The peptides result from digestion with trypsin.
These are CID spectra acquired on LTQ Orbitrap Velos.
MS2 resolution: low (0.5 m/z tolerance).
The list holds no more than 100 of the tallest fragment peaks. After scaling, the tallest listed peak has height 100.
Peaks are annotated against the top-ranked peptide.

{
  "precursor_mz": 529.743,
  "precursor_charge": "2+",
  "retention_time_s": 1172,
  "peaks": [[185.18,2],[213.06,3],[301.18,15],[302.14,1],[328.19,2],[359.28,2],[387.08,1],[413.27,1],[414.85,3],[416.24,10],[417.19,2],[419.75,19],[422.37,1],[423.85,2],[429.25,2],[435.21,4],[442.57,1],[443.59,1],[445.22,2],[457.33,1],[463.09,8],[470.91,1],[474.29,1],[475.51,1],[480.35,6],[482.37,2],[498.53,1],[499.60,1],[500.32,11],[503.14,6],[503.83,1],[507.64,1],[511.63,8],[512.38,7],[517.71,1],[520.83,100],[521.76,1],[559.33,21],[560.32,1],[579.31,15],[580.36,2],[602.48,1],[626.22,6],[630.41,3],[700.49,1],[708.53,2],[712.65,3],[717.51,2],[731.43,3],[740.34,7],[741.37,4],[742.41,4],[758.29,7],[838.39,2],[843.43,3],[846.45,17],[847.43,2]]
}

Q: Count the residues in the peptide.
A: It has 9 residues.

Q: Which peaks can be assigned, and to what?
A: 301.18: y3 +PGK, 416.24: y4 +D, 579.31: y5 +Y, 843.43: y7 +TY, 480.35: b4, 758.29: b6 +YD, 463.09: b4-NH3, 626.22: b5-NH3, 740.34: b6-H2O, 838.39: b7-NH3, 520.83: prec-H2O²⁺, 417.19: y4 13C, 580.36: y5 13C

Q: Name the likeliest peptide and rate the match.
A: QSTYYDPGK
Confidence: near certain, 99%

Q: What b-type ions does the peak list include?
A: b4 and b6.

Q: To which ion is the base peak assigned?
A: The peak at m/z 520.83 comes from prec-H2O²⁺, that is, the whole peptide after loss of water.

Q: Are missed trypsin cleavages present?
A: No.